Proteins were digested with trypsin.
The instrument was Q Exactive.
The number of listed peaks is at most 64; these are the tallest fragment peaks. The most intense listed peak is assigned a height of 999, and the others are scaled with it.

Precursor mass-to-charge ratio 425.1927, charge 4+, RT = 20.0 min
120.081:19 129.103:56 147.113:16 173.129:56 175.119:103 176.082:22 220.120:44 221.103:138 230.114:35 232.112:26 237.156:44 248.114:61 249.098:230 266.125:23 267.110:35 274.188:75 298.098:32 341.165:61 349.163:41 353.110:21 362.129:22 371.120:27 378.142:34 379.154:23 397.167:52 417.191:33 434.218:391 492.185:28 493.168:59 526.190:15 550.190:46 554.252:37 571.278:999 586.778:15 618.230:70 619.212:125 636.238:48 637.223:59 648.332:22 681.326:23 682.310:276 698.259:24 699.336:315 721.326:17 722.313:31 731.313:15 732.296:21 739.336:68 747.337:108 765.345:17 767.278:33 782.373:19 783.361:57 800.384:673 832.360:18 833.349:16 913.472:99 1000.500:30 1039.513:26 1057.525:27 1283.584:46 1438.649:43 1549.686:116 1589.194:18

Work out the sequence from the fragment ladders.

Since the precursor at m/z 425.1927 has charge 4+, its neutral mass is 1696.742 Da.

y series, C-terminal residue first, counted from water plus a proton (19.018):
y1 175.119: +156.101 = R
y2 274.188: +99.069 = V
y3 434.218: +160.030 = C(+57.02)
y4 571.278: +137.060 = H
y5 699.336: +128.058 = Q
y6 800.384: +101.048 = T
y7 913.472: +113.088 = L/I
y8 1000.500: +87.028 = S
y9 1057.525: +57.025 = G
y? 1438.649: +381.124 = an open gap
MH+ minus the last y ion: 259.10 = tentatively C(+57.02) + V, or M + Q, order unknown

b-ion series, N-terminus onward, starting at 1.007 (a proton):
b? 397.167: +396.160 = an open gap
b? 698.259: +301.092 = tentatively D + W, order unknown

Given the precursor mass, the b ion at 397.167 and the y ion at 1438.649 break bonds that are 137.06 apart: H
Given the precursor mass, the b ion at 397.167 and the y ion at 1057.525 break bonds that are 244.06 apart: tentatively D + E, order unknown

Result: <gap 259.10>H<gap 244.06>GSLTQHC[+57.0215]VR, incomplete where a mass is shown. Read L as L or I.

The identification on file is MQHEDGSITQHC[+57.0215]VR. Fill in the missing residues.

259.10 = MQ (calculated 259.099)
244.06 = ED (calculated 244.070)
Whole peptide: calculated 1696.741 Da, measured 1696.742.

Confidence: firm, 99%
Fragment annotation: 175.12 [y1]; 230.11 [int. TQ]; 232.11 [a2]; 249.10 [int. HE-H2O]; 266.13 [int. QH]; 267.11 [int. HE]; 274.19 [y2]; 298.10 [int. HC[+57.0215]]; 379.15 [b3-H2O]; 397.17 [b3]; 417.19 [y3-NH3]; 434.22 [y3]; 554.25 [y4-NH3]; 571.28 [y4]; 586.78 [y10^2]; 682.31 [y5-NH3]; 698.26 [b6]; 699.34 [y5]; 767.28 [b7-H2O]; 782.37 [y6-H2O]; 783.36 [y6-NH3]; 800.38 [y6]; 913.47 [y7]; 1000.50 [y8]; 1039.51 [y9-H2O]; 1057.53 [y9]; 1283.58 [y11-H2O]; 1438.65 [y12]; 1549.69 [y13-NH3]